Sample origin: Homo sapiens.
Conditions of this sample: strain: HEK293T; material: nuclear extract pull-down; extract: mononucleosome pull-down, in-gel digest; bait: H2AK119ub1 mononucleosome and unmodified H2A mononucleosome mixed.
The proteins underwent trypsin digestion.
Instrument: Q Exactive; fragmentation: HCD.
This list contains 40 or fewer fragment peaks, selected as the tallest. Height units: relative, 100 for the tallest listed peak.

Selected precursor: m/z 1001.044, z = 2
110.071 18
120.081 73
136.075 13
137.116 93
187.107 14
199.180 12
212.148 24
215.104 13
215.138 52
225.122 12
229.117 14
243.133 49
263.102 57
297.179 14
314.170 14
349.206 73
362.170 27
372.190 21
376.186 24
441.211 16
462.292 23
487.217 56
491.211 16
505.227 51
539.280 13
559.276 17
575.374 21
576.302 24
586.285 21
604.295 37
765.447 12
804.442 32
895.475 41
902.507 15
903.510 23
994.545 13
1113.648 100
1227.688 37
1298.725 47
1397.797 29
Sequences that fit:
1. ELFDVVANPLVNDLIHGK[Label:13C(6)15N(2)] - almost certain
Chemical formula: C85[13C]6H145N21[15N]2O27; Calculated monoisotopic mass: 2000.0822 Da; Bonds covered: 12 of 17; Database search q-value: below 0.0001; Source protein: Kinesin-like protein KIF23 (KIF23, Q02241); Protein positions: 87-104; Precursor neutral mass: 2000.073 Da; Order not shown by the fragments: E1-L2, F3-D4, P9-L10, N12-D13, G17-K18
What each peak is:
immonium H 110.071
immonium F 120.081
y1-H2O 137.116
internal DV-CO 187.107
y2 212.148
internal DV 215.104
a2 215.138
b2-H2O 225.122
internal DL 229.117
b2 243.133
internal FD 263.102
internal DVV 314.170
y3 349.206
internal FDV 362.170
b3-H2O 372.190
internal LFD 376.186
y4 462.292
b4-H2O 487.217
b4 505.227
internal PLVND 539.280
y5 575.374
a5 576.302
b5-H2O 586.285
b5 604.295
y7 804.442
b16++ 895.475
y8 903.510
y10 1113.648
y11 1227.688
y12 1298.725
y13 1397.797